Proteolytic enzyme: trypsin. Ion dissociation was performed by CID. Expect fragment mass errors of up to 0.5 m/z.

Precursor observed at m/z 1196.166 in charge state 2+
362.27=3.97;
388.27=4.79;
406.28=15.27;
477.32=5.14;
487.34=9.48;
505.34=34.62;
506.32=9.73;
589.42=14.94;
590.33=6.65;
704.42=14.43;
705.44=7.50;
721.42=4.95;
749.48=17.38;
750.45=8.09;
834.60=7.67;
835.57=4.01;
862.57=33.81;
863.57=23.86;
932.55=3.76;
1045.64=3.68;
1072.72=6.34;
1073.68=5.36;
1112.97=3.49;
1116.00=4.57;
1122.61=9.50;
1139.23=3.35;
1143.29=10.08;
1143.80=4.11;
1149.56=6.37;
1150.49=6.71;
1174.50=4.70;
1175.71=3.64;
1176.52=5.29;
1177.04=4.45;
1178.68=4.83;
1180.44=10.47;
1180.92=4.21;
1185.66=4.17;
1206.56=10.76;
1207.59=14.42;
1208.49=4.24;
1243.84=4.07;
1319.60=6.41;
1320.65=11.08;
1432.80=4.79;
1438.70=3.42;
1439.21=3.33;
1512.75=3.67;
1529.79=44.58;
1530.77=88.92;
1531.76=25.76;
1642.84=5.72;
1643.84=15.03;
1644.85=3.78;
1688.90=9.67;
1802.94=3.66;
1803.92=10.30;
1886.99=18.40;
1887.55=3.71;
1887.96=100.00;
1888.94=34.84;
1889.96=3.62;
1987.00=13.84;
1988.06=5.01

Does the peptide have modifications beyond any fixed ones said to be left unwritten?
Yes. On the peptide: a TMTpro tag on the N-terminus and carbamidomethylation on C11.

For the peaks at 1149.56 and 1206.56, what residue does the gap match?
The peaks are 57.00 apart, matching glycine (G) with residue mass 57.02.

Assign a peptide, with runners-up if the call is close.
(tmtpro)-TVPFLPLLGGC(cam)IDDTILSR
Confidence in the match: confident

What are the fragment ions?
406.28 -> b1+, 477.32 -> a2+, 487.34 -> b2-H2O+, 505.34 -> b2+, 506.32 -> b2+ isotope, 589.42 -> y5+, 590.33 -> y5+ isotope, 704.42 -> y6+, 705.44 -> y6+ isotope, 721.42 -> a4+, 749.48 -> b4+, 750.45 -> b4+ isotope, 834.60 -> a5+, 862.57 -> b5+, 863.57 -> b5+ isotope, 932.55 -> y8+, 1072.72 -> b7+, 1073.68 -> b7+ isotope, 1149.56 -> y10+, 1185.66 -> b8+, 1206.56 -> y11+, 1319.60 -> y12+, 1432.80 -> y13+, 1512.75 -> y14-NH3+, 1529.79 -> y14+, 1642.84 -> y15+, 1802.94 -> b14+, 1886.99 -> y17+

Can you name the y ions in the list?
y5, y6, y8, y10, y11, y12, y13, y14, y15 and y17.

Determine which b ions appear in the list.
b1, b2, b4, b5, b7, b8 and b14.

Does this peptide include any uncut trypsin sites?
No site was missed.

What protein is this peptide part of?
Large ribosomal subunit protein uL10m (MRPL10, Q7Z7H8), residues 170 to 188.